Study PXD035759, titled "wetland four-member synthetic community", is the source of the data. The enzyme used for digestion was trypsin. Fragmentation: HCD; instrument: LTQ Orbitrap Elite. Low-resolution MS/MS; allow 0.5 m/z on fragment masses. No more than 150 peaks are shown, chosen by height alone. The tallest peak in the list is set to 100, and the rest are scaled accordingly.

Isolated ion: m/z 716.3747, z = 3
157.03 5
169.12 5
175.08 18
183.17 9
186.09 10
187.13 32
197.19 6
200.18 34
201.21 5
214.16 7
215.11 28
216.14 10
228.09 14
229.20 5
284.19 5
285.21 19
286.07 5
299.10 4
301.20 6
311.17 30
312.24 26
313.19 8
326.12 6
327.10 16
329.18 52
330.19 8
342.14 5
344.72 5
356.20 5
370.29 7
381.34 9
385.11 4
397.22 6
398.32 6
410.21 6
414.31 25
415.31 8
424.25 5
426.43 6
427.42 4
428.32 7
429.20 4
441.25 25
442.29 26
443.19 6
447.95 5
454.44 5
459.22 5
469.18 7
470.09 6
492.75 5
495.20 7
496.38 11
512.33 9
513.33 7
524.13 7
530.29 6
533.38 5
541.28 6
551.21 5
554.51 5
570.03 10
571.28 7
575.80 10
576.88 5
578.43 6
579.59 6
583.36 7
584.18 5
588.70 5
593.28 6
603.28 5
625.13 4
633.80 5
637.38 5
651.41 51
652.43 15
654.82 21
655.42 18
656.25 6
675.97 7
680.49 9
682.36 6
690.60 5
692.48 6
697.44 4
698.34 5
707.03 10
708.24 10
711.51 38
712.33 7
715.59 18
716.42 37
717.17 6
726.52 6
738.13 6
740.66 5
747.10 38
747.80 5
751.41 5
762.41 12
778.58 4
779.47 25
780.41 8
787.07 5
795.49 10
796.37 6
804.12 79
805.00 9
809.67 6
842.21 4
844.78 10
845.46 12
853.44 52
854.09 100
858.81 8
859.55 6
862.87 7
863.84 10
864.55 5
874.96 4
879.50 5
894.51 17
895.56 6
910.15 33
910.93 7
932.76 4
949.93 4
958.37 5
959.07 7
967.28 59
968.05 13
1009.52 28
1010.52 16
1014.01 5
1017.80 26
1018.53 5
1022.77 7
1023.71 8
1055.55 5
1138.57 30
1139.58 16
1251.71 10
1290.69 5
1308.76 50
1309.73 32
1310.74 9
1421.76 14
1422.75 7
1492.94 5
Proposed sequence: LTNIVNALGLEDDQPIEHR (very strong, 99%)
Chemical formula: C92H151N27O32
Calculated monoisotopic mass: 2146.1018 Da
Precursor mass error: +0.2 ppm
Share of listed intensity explained: 57%
Bond coverage: 16 of 18
Organism: Ruminiclostridium cellulolyticum
Stretches of unproven order: P15-I16, E17-H18
Assigned peaks:
175.08,y1
187.13,a2
197.19,b2-H2O
215.11,b2
301.20,a3
311.17,b3-H2O
329.18,b3
414.31,a4
441.25,y3
442.29,b4
443.19,b4 isotope
541.28,b5
570.03,b11++ or y9++
637.38,b6-H2O
651.41,y5
652.43,y5 isotope
654.82,y11++
655.42,b6
656.25,b6 isotope
711.51,y12++
726.52,b7
747.10,y13++
762.41,y6-NH3
779.47,y6
780.41,y6 isotope
804.12,y14++
853.44,y15++
854.09,b16++
894.51,y7
895.56,y7 isotope
910.15,y16++
967.28,y17++
1009.52,y8
1010.52,y8 isotope
1017.80,y18++
1138.57,y9
1139.58,y9 isotope
1251.71,y10
1308.76,y11
1309.73,y11 isotope
1421.76,y12
1422.75,y12 isotope